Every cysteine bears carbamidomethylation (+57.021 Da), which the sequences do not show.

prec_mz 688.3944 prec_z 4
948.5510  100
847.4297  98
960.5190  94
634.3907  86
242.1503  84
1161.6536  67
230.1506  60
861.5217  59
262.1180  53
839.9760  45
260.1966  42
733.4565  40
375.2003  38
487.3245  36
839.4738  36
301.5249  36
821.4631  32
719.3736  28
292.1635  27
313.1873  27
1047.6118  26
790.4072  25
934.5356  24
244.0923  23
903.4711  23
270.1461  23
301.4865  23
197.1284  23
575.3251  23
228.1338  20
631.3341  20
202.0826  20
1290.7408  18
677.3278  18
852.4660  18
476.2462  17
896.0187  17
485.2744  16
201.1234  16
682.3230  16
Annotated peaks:
mz,ion
260.1966,y2
487.3245,y4
634.3907,y5
733.4565,y6
861.5217,y8
948.5510,y9
1047.6118,y10
1161.6536,y11
839.4738,y16++
896.0187,y17++
1290.7408,y24++
242.1503,b3
313.1873,b4
476.2462,b5
719.3736,b7
847.4297,b8
960.5190,b9
631.3341,b12++
852.4660,b16++
201.1234,int. VT
228.1338,int. NL
230.1506,int. TK
244.0923,int. DQ
262.1180,int. FN
292.1635,int. YK
375.2003,int. FNL
485.2744,int. KDQI
839.9760,y16++ 13C
Sequence: GLAAYKDQILTSVTKNVSGAVFNLIK
Estimated probability: 0.99
Elemental formula: C125H208N32O37; Theoretical neutral mass: 2749.5378 Da; Error: +3.9 ppm; Cleavages seen: 17 of 25; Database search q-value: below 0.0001; Precursor neutral mass: 2749.548 Da

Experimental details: The sample material stems from Streptomyces peucetius subsp. caesius. Digestion of the proteins employed trypsin. Spectra were recorded on Q Exactive HF using HCD fragmentation.